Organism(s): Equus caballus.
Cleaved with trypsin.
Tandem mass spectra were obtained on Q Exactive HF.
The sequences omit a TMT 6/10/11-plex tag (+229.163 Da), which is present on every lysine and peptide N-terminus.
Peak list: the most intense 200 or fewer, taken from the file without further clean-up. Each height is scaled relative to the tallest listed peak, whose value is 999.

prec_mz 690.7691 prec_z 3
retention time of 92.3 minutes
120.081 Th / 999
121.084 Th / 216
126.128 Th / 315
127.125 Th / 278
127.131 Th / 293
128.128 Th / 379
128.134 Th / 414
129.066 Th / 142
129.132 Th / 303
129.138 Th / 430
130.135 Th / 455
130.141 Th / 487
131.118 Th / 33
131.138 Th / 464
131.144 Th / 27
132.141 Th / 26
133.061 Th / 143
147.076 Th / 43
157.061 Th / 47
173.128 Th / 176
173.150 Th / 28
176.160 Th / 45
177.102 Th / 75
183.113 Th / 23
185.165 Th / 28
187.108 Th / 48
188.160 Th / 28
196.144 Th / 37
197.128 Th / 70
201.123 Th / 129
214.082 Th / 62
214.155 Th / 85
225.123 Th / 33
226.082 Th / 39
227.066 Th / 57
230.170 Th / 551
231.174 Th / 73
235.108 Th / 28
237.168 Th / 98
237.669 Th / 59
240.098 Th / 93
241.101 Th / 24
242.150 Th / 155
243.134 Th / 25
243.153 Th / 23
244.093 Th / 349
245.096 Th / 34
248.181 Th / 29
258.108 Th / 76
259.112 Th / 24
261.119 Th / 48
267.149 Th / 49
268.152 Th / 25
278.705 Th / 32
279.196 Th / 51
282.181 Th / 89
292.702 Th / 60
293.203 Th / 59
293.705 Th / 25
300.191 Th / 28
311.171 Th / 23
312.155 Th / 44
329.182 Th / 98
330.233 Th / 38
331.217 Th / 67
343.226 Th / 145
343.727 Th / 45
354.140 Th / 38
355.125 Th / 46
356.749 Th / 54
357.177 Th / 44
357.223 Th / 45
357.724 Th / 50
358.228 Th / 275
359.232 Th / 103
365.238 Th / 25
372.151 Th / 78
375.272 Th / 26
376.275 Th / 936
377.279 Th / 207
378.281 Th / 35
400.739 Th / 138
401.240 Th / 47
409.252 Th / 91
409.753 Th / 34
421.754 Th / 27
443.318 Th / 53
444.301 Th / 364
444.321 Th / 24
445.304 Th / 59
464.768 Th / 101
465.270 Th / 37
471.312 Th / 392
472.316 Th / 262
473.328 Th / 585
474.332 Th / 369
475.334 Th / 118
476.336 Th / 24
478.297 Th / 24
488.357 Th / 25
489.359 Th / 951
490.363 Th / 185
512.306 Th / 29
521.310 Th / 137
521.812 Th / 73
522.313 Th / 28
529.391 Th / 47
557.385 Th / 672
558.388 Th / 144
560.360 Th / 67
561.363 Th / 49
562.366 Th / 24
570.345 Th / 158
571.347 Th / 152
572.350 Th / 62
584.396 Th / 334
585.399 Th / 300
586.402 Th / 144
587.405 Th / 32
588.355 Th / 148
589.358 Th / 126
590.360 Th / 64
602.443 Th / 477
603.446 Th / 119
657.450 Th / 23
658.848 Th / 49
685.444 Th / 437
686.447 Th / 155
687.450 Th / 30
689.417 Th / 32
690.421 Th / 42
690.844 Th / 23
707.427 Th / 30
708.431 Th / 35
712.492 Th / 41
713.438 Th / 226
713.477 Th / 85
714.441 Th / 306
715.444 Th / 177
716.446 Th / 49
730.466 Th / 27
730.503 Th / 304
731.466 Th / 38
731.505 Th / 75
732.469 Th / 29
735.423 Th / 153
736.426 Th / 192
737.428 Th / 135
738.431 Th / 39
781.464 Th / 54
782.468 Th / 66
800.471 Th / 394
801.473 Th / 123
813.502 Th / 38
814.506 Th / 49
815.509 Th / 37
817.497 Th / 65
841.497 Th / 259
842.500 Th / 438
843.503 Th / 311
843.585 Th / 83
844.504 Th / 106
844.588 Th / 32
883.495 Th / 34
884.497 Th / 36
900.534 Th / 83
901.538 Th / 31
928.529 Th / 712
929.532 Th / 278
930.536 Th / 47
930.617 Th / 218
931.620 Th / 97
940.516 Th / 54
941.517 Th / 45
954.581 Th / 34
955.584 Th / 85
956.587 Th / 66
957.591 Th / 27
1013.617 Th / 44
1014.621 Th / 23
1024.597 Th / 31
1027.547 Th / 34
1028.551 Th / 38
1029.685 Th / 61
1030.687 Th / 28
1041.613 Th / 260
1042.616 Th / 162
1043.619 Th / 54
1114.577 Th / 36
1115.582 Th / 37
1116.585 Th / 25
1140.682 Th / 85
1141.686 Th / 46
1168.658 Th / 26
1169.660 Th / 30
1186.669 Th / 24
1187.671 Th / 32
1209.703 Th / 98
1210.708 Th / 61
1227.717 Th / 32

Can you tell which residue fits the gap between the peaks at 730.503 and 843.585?
The difference is 113.082, which corresponds to leucine or isoleucine (L/I), residue mass 113.084.

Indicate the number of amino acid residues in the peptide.
A total of 14 residues.

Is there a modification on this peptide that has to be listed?
No modifications to list.

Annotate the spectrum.
376.275 = y1+ +K; 489.359 = y2+ +L; 602.443 = y3+ +I; 730.503 = y4+ +Q; 843.585 = y5+ +L; 930.617 = y6+ +S; 1029.685 = y7+ +V; 331.217 = b1+ +T; 444.301 = b2+ +L; 557.385 = b3+ +I; 685.444 = b4+ +Q; 800.471 = b5+ +D; 928.529 = b6+ +Q; 1041.613 = b7+ +L; 1140.682 = b8+ +V; 1227.717 = b9+ +S; 712.492 = y4-H2O+; 713.477 = y4-NH3+; 782.468 = b5-H2O+; 1209.703 = b9-H2O+; 529.391 = a3+; 657.450 = a4+; 900.534 = a6+; 1013.617 = a7+; 173.128 = internal-SL-CO; 183.113 = internal-SL-H2O; 187.108 = internal-VS; 201.123 = internal-SL; 214.155 = internal-IQ-CO; 242.150 = internal-IQ; 244.093 = internal-QD; 282.181 = internal-LVS-H2O; 300.191 = internal-LVS; 311.171 = internal-SLQ-H2O; 329.182 = internal-SLQ; 357.177 = internal-IQD; 372.151 = internal-QDQ; 230.170 = intact tag; 126.128 = reporter; 127.125 = reporter; 127.131 = reporter; 128.128 = reporter; 128.134 = reporter; 129.132 = reporter; 129.138 = reporter; 130.135 = reporter; 130.141 = reporter; 131.138 = reporter; 131.144 = reporter; 132.141 = reporter iso1; 231.174 = intact tag iso1; 243.153 = internal-IQ iso1; 245.096 = internal-QD iso1; 377.279 = y1+ iso1; 378.281 = y1+ iso2; 445.304 = b2+ iso1; 490.363 = y2+ iso1; 558.388 = b3+ iso1; 603.446 = y3+ iso1; 686.447 = b4+ iso1; 687.450 = b4+ iso2; 731.505 = y4+ iso1; 801.473 = b5+ iso1; 844.588 = y5+ iso1; 901.538 = a6+ iso1; 929.532 = b6+ iso1; 930.536 = b6+ iso2; 931.620 = y6+ iso1; 1014.621 = a7+ iso1; 1030.687 = y7+ iso1; 1042.616 = b7+ iso1; 1043.619 = b7+ iso2; 1141.686 = b8+ iso1; 1210.708 = b9-H2O+ iso1

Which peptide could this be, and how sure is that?
TLIQDQLVSLQILK
How sure: 99%

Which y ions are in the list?
y1, y2, y3, y4, y5, y6 and y7.

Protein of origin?
Titin (TTN, A0A5F5PKC5), residues 4300 to 4313.

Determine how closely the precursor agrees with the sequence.
Calc. m/z 690.7695, error -0.5 ppm.

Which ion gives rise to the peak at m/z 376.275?
What appears at m/z 376.275 is y1+, namely the last residue (K), charge 1+.